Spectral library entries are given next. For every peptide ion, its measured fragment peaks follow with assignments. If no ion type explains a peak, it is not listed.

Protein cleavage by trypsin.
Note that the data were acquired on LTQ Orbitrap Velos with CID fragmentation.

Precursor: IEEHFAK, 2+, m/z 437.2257
129.102 5 (y1-H2O+)
147.112 6 (y1+)
201.123 2 (y2-NH3+)
215.138 38 (a2+)
218.149 5 (y2+)
243.133 48 (b2+)
307.157 3 (y5-H2O++)
316.163 4 (y5++)
365.217 11 (y3+)
372.175 6 (b3+)
380.683 8 (y6++)
502.276 18 (y4+)
509.233 7 (b4+)
613.306 6 (y5-H2O+)
631.318 100 (y5+)
656.300 7 (b5+)
727.339 20 (b6+)
760.359 30 (y6+)
Confidence in the match: almost certain

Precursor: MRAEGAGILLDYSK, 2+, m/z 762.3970
234.145 5 (y2+)
379.198 4 (y3-H2O+)
397.208 62 (y3+)
460.232 4 (a4+)
488.228 24 (b4+)
512.234 30 (y4+)
564.295 6 (b11++)
616.289 7 (b6+)
625.318 22 (y5+)
673.304 5 (b7+)
689.343 5 (b13++)
738.406 24 (y6+)
786.392 33 (b8+)
899.477 31 (b9+)
908.508 8 (y8+)
1012.564 38 (b10+)
1036.569 22 (y10+)
1127.589 100 (b11+)
1236.645 11 (y12+)
1290.650 25 (b12+)
1377.684 14 (b13+)
Confidence in the match: almost certain